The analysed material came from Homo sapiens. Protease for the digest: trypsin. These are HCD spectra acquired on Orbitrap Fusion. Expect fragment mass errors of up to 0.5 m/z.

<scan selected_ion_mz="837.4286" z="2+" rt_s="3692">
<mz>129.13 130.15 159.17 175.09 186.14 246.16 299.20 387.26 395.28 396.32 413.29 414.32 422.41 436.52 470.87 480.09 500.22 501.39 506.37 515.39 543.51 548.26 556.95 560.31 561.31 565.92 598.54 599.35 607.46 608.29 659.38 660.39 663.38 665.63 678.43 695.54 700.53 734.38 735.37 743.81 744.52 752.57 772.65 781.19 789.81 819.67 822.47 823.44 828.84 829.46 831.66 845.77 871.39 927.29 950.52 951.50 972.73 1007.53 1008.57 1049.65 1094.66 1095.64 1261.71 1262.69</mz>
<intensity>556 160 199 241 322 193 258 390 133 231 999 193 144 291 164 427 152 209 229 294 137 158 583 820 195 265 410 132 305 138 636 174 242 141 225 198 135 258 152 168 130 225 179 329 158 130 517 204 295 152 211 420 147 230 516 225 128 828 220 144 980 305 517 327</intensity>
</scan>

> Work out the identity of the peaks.
y1 at 175.09, y3 at 387.26, y4 at 500.22, y6 at 734.38, y8 at 950.52, y9 at 1049.65, y11 at 1261.71, y13^2+ at 752.57, y14^2+ at 781.19, b3 at 299.20, b4 at 413.29, b9^2+ at 470.87, b4-H2O at 395.28, b4-NH3 at 396.32, b6-H2O at 607.46, b8-NH3 at 822.47, b4 isotope at 414.32, y6 isotope at 735.37, b8-NH3 isotope at 823.44, y8 isotope at 951.50, y11 isotope at 1262.69

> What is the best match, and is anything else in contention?
LGKNPDVDTSFLPDR, firm, 99%